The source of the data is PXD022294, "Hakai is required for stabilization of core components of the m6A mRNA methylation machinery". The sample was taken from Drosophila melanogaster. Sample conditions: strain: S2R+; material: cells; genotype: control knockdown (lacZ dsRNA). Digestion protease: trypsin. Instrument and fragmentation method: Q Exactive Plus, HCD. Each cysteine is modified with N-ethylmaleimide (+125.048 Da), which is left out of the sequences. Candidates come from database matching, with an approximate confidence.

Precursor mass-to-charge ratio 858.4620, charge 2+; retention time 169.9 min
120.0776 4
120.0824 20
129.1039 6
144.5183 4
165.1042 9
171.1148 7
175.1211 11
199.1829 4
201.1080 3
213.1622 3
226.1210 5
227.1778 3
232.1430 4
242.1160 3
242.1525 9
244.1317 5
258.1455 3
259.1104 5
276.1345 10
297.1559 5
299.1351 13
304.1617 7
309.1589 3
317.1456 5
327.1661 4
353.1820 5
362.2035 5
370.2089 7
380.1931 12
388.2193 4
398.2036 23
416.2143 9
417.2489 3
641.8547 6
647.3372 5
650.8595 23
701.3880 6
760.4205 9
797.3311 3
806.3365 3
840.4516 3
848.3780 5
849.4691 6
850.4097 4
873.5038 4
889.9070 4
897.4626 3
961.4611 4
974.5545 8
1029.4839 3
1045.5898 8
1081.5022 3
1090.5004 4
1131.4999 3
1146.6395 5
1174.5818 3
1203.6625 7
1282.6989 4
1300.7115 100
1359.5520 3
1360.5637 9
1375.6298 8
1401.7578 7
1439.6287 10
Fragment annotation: 175.12 (y1 +R); 304.16 (y2 +E); 417.25 (y3 +L); 647.34 (y5 +TE); 760.42 (y6 +L); 873.50 (y7 +I); 974.55 (y8 +T); 1045.59 (y9 +A); 1146.64 (y10 +T); 1203.66 (y11 +G); 1300.71 (y12 +P); 650.86 (y12^2); 1401.76 (y13 +T); 701.39 (y13^2); 244.13 (b3 +VGS); 416.21 (b5 +AT); 1282.70 (y12-H2O); 641.85 (y12-H2O^2); 226.12 (b3-H2O); 297.16 (b4-H2O); 398.20 (b5-H2O); 129.10 (a2); 388.22 (a5); 199.18 (internal IL-CO); 227.18 (internal IL); 317.15 (internal GSAT); 327.17 (internal ATPG)
Hits:
* VGSATPGTATILTELER 99%
Formula: C73H126N20O27; Calculated mass: 1714.9101 Da; Precursor error: -0.4 ppm; Explained intensity: 58%; Neutral mass: 1714.909 Da; Order not shown by the fragments: V1-S3, T13-E14